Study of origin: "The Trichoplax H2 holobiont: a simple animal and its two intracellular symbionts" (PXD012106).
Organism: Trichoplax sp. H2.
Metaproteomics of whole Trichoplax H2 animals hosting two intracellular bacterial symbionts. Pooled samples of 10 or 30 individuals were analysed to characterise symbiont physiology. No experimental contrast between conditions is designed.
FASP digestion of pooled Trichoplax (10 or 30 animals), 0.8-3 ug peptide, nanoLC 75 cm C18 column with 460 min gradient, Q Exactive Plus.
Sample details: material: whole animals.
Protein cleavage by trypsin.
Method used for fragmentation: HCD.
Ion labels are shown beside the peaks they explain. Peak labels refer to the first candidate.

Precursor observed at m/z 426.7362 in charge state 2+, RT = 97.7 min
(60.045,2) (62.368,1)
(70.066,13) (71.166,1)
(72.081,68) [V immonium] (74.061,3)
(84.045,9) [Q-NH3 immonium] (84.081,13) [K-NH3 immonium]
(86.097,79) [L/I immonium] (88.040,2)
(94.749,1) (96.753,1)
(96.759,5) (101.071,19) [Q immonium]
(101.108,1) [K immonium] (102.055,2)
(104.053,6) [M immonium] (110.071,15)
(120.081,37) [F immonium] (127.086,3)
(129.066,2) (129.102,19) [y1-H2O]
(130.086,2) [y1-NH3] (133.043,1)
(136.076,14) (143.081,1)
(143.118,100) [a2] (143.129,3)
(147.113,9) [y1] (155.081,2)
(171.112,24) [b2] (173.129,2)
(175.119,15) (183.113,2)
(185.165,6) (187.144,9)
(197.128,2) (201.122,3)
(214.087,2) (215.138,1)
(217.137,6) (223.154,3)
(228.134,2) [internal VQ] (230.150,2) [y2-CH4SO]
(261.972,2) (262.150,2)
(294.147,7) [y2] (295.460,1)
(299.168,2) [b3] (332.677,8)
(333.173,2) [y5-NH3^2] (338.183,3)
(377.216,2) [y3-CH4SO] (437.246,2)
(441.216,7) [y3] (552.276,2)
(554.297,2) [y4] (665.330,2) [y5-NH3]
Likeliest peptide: AVQIFM[Oxidation]K [0.45]; AVQLFM[Oxidation]K [0.45]
Observed mass: 851.458 Da